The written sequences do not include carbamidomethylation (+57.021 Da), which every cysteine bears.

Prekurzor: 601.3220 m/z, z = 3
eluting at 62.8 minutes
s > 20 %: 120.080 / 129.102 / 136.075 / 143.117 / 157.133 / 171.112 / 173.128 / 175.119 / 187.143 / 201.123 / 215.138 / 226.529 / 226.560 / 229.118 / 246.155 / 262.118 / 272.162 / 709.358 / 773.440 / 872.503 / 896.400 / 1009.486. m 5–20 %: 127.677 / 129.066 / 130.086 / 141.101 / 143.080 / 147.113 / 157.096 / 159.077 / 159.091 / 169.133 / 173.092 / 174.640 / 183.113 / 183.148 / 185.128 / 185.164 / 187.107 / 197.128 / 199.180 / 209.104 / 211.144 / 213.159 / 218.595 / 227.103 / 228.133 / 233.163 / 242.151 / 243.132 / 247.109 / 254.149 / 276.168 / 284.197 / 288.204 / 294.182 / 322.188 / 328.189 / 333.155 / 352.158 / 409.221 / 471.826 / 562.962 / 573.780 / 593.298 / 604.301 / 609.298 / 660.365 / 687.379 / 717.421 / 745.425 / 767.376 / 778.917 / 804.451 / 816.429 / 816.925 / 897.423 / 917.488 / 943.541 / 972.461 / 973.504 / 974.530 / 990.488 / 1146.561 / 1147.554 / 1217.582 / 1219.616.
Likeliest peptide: GITISIAHVE[Methyl]YQTEAR
Confidence: 50%
Competing matches: anything else (prob. 50%)
Annotated peaks:
| m/z | ion |
|---|---|
| 136.075 | imm(Y) |
| 143.117 | a2 |
| 171.112 | b2 |
| 175.119 | y1 |
| 246.155 | y2 |
| 254.149 | b3-18 |
| 272.162 | b3 |
| 322.188 | int. IAH |
| 409.221 | int. SIAH |
| 573.780 | y9(2+) |
| 604.301 | y5 |
| 609.298 | y10(2+) |
| 709.358 | y12(2+) |
| 767.376 | y6 |
| 778.917 | b14(2+) |
| 816.429 | y14(2+) |
| 1009.486 | y8 |
| 1146.561 | y9 |
| 1217.582 | y10 |

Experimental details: Sample details: material: tomb wall material. Digestion was done with trypsin. The experiment used Orbitrap Exploris 480 as its mass spectrometer.